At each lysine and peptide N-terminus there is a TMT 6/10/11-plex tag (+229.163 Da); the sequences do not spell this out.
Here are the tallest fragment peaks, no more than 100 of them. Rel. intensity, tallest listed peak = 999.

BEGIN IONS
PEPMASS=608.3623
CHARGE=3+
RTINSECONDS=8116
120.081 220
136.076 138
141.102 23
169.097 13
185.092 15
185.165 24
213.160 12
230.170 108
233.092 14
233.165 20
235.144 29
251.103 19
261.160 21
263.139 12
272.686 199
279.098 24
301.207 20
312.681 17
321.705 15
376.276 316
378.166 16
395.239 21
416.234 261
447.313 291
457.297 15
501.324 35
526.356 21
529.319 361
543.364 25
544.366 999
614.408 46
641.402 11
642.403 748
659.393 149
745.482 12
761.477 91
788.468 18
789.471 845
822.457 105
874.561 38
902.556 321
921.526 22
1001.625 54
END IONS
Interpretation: ADIIFLVYDPAK - secure, 99%
Mods: only the fixed ones
Calculated monoisotopic mass: 1822.0646 Da
Mass error: +0.2 ppm
Measured neutral mass: 1822.065 Da
Stretches of unproven order: none
Fragment assignments: imm(F) 120.081 | imm(Y) 136.076 | internal PA-CO 141.102 | internal PA 169.097 | internal LV-CO 185.165 | internal LV 213.160 | whole tag 230.170 | internal IF-CO 233.165 | internal VY-CO 235.144 | internal YD-CO 251.103 | internal IF 261.160 | internal VY 263.139 | y3^2 272.686 | internal YD 279.098 | b1 301.207 | y1 376.276 | internal VYD 378.166 | b2 416.234 | y2 447.313 | a3 501.324 | y3-H2O 526.356 | b3 529.319 | y3 544.366 | a4 614.408 | b4 642.403 | y4 659.393 | a5 761.477 | b5 789.471 | y5 822.457 | a6 874.561 | b6 902.556 | y6 921.526 | b7 1001.625

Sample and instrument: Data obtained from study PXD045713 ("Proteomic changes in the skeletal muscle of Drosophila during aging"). Sample source (organism): Drosophila melanogaster. Proteins were subjected to digestion with trypsin. The fragmentation method was HCD, and the measurements were made on Orbitrap Fusion.